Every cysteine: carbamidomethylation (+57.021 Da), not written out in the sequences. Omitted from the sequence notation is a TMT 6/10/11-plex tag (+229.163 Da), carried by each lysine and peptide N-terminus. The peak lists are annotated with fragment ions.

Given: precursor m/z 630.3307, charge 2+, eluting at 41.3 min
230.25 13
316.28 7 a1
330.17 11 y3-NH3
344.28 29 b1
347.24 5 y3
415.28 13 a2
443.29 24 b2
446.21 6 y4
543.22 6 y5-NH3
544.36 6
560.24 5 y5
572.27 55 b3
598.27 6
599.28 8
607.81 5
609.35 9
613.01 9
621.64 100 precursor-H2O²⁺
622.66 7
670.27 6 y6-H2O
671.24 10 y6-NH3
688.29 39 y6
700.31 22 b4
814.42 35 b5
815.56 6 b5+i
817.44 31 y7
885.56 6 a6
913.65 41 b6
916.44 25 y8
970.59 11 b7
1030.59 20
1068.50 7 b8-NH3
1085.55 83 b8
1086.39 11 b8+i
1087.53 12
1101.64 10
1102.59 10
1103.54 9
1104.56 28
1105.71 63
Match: NVEQNVGDR (prob. 0.99)
Chemical formula: C48[13C]4H87N16[15N]O19
Theoretical neutral mass: 1258.6469 Da
Intensity explained: 74%
Cleavages seen: 8 of 8
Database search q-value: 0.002
Protein: 60S ribosomal protein L8-3 (PAPYR_2809, A0ABQ8UP62)
Protein positions: 608-616
Measured neutral mass: 1258.647 Da
Peptide ends: one end was not made by the enzyme
Order not shown by the fragments: none

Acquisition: Taxon: Paratrimastix pyriformis. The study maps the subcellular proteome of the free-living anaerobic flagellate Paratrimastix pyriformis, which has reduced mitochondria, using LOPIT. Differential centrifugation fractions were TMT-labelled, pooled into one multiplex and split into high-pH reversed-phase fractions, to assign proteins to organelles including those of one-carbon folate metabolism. Experimental condition: material: cells; tmt channels: differential centrifugation subcellular fractions (LOPIT). Protease for the digest: trypsin. Data were collected with CID fragmentation on Orbitrap Fusion. MS2 resolution: low (0.5 m/z tolerance).